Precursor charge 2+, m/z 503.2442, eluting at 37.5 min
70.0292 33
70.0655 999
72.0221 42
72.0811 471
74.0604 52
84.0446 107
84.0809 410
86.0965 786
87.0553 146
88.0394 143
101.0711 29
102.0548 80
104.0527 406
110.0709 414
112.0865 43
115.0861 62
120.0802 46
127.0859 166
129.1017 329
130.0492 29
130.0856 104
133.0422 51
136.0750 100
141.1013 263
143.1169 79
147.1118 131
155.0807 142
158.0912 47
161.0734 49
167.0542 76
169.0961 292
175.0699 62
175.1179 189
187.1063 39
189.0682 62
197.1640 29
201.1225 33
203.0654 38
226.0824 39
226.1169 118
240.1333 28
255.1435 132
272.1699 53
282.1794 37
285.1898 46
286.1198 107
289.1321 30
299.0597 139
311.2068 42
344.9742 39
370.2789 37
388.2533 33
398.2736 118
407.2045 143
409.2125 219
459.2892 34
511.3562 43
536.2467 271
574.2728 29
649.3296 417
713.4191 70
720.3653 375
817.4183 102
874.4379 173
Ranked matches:
- MGPALETMR | 99%
Mods: none
Molecular formula: C41H72N12O13S2
Calculated monoisotopic mass: 1004.4783 Da
Error: -4.4 ppm
Backbone bonds with an ion: 7 of 8
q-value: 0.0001
Protein: O-methyltransferase MdmC (mdmC, A0A0K2G8R7)
Position in protein: 116-124
Protein's organism: Nitrospira moscoviensis
Measured neutral mass: 1004.474 Da
Order not fixed by the main ion series: T7-M8
Assigned peaks:
y1 +R: 175.12
y3 +TM: 407.20
y4 +E: 536.25
y5 +L: 649.33
y6 +A: 720.37
y7 +P: 817.42
y7++: 409.21
y8 +G: 874.44
b2 +MG: 189.07
b3 +P: 286.12
y1-NH3: 158.09
y2-NH3: 289.13
a2: 161.07
int(GP-CO): 127.09
int(PA-CO): 141.10
int(GP): 155.08
int(PA): 169.10
int(GPA): 226.12
int(PAL): 282.18
imm P: 70.07
imm T: 74.06
imm E-H2O: 84.04
imm L/I: 86.10
imm E: 102.05
imm M: 104.05
imm R-NH3: 112.09
Probably mixed in: KGVLISDVNENGPSHAAGIK (4+), giving y1 147.11, b3 285.19, y4 388.25, b4 398.27, y5 459.29, b5 511.36, b7 713.42

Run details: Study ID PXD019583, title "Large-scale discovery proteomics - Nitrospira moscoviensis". This sample is of Nitrospira moscoviensis origin. Conditions of this sample: run type: fraction series; strain: M-1; genome: NZ_CP011801.1; material: cells; medium: NOB mineral salts medium with nitrite; setting: membrane bioreactor, steady state; extract: soluble protein fraction, high pH reversed-phase fractionated; fraction: high pH fraction 4. The peptides come from proteins digested with trypsin. Instrument of acquisition: Q Exactive.